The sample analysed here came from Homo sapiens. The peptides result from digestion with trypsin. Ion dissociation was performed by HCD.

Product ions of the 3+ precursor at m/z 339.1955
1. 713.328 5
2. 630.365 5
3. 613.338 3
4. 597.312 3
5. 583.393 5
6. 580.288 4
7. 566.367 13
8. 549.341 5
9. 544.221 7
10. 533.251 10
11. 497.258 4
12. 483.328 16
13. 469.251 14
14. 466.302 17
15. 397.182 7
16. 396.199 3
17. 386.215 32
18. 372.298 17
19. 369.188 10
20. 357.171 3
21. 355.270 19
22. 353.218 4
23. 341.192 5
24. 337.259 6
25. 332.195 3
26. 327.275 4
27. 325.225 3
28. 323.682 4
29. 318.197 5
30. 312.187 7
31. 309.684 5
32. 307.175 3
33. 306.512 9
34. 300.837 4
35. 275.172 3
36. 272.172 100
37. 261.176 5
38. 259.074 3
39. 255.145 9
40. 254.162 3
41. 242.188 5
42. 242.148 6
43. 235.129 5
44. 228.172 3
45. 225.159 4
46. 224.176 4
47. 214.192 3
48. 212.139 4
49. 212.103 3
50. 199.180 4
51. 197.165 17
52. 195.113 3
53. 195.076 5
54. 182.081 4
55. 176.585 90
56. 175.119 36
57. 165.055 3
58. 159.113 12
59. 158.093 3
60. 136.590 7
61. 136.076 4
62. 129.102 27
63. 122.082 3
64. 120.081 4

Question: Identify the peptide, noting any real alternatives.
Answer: KILQM(+15.99)NPR
Reliability: almost certain
Lower-ranked matches: n/a

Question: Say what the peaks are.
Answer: 175.119: y1, 272.172: y2, 136.590: y2++, 386.215: y3, 533.251: y4, 242.188: b2, 355.270: b3, 483.328: b4, 630.365: b5, 158.093: y1-NH3, 254.162: y2-H2O, 255.145: y2-NH3, 369.188: y3-NH3, 469.251: y4-CH4SO, 597.312: y5-CH4SO, 224.176: b2-H2O, 225.159: b2-NH3, 337.259: b3-H2O, 466.302: b4-NH3, 566.367: b5-CH4SO, 613.338: b5-NH3, 307.175: b5-NH3++, 214.192: a2, 327.275: a3, 212.103: int. NP, 242.148: int. LQ

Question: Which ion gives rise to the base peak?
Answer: You are looking at y2 at m/z 272.172, which corresponds to the last 2 residues (PR), charge 1+.